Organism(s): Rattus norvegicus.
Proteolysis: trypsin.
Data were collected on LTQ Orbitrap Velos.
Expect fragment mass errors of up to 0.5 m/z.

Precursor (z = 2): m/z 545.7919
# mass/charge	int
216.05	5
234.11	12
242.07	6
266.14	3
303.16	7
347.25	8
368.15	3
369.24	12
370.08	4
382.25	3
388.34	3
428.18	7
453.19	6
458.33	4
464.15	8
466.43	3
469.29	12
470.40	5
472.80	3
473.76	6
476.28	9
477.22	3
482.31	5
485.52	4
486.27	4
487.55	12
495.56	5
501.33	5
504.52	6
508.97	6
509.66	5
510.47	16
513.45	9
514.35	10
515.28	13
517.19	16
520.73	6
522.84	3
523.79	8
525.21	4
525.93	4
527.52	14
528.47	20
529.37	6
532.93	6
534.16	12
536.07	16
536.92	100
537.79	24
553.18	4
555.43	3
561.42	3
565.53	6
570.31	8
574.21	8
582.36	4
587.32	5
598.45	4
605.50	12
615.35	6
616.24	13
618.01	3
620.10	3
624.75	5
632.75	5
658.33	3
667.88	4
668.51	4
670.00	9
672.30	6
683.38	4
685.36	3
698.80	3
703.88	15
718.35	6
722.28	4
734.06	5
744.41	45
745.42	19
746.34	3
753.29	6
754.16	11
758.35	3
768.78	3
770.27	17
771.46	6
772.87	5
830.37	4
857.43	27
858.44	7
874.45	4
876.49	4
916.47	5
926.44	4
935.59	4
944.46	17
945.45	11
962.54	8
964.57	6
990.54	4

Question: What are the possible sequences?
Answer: RTVEEELSK (99%)

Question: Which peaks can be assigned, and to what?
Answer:
536.92,precursor-H2O^2
744.41,b6
857.43,b7
745.42,b6 iso1
944.46,b8
469.29,b4-NH3
234.11,y2
945.45,b8 iso1
476.28,y4
347.25,y3
858.44,b7 iso1
615.35,b5
470.40,b4-NH3 iso1
926.44,b8-H2O
486.27,b4
477.22,y4 iso1

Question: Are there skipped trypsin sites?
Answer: 1 left uncut: after R1.

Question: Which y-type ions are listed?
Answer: y2, y3 and y4.

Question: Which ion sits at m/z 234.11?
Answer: The identity of the m/z 234.11 peak is y2: the last 2 residues (SK), charge 1+.

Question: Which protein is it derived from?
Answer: Protein phosphatase inhibitor 2 (Ppp1r2, P50411), residues 34 to 42.